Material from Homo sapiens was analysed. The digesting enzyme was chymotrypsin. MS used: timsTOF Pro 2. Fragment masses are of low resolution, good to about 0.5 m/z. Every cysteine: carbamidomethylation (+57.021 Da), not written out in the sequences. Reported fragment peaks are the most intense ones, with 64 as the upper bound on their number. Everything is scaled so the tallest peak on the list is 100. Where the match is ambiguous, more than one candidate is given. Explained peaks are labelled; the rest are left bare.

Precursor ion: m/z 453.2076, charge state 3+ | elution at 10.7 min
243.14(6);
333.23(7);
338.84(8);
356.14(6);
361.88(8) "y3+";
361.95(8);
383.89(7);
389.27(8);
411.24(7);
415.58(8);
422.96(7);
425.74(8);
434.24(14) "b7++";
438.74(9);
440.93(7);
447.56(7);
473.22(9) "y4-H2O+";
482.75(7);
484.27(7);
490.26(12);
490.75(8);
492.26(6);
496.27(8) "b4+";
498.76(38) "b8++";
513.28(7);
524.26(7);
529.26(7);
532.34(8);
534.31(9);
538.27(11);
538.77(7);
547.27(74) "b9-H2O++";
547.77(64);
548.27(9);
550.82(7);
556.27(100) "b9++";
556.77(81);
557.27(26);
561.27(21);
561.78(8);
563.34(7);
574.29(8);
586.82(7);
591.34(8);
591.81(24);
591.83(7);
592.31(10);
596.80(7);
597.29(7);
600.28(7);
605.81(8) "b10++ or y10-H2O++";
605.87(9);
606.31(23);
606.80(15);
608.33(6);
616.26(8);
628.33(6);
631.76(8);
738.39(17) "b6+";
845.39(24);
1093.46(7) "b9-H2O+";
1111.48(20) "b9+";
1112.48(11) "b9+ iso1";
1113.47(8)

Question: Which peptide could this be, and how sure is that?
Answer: EHTKIEEEDVE (very strong, 99%)

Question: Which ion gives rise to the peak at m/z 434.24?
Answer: m/z 434.24 is labelled b7++, which refers to the first 7 residues (EHTKIEE), charge 2+.